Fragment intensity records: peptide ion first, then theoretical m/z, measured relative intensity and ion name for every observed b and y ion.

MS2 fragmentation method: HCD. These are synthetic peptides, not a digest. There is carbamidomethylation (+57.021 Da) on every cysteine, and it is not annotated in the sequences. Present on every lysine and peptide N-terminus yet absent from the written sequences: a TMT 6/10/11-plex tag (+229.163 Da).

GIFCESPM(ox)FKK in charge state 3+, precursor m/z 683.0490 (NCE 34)
(287.192, 59) (b1)
(367.270, 26) (y2++)
(376.276, 86) (y1)
(400.276, 100) (b2)
(440.805, 47) (y3++)
(547.344, 64) (b3)
(562.849, 76) (y5++)
(606.365, 47) (y6++)
(670.886, 13) (y7++)
(707.375, 39) (b4)
(733.534, 21) (y2)
(750.901, 10) (y8++)
(824.436, 29) (y9++)
(836.417, 94) (b5)
(880.602, 17) (y3)
(923.449, 70) (b6)
(1124.690, 9) (y5)

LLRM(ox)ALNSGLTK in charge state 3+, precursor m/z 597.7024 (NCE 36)
(239.165, 2) (y2++)
(306.723, 20) (b3++)
(343.254, 16) (b1)
(376.276, 59) (y1)
(380.241, 4) (b4++)
(415.760, 4) (b5++)
(456.338, 14) (b2)
(477.323, 100) (y2)
(529.323, 6) (b7++)
(572.839, 4) (b8++)
(590.407, 27) (y3)
(601.350, 8) (b9++)
(647.429, 57) (y4)
(657.892, 4) (b10++)
(734.461, 45) (y5)
(830.512, 4) (b5)
(848.504, 35) (y6)
(961.588, 10) (y7)
(1032.625, 14) (y8)

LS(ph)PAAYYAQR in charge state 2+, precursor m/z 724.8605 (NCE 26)
(175.119, 18) (y1)
(303.178, 2) (y2)
(343.254, 18) (b1)
(374.215, 2) (y3)
(510.253, 23) (b2)
(537.278, 4) (y4)
(678.343, 4) (b4)
(700.341, 8) (y5)
(749.380, 7) (b5)
(771.378, 6) (y6)
(842.416, 2) (y7)
(912.443, 7) (b6)
(939.468, 100) (y8)
(1075.506, 3) (b7)
(1146.543, 3) (b8)
(1274.602, 3) (b9)

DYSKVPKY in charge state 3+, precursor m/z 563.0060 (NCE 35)
(182.081, 4) (y1)
(318.700, 6) (y3++)
(345.197, 75) (b1)
(476.779, 77) (b4++)
(508.260, 11) (b2)
(526.313, 100) (b5++)
(539.339, 11) (y2)
(546.863, 10) (y5++)
(574.839, 3) (b6++)
(590.379, 19) (y6++)
(595.292, 7) (b3)
(636.392, 98) (y3)
(671.910, 46) (y7++)
(735.460, 12) (y4)
(952.550, 6) (b4)
(1051.619, 8) (b5)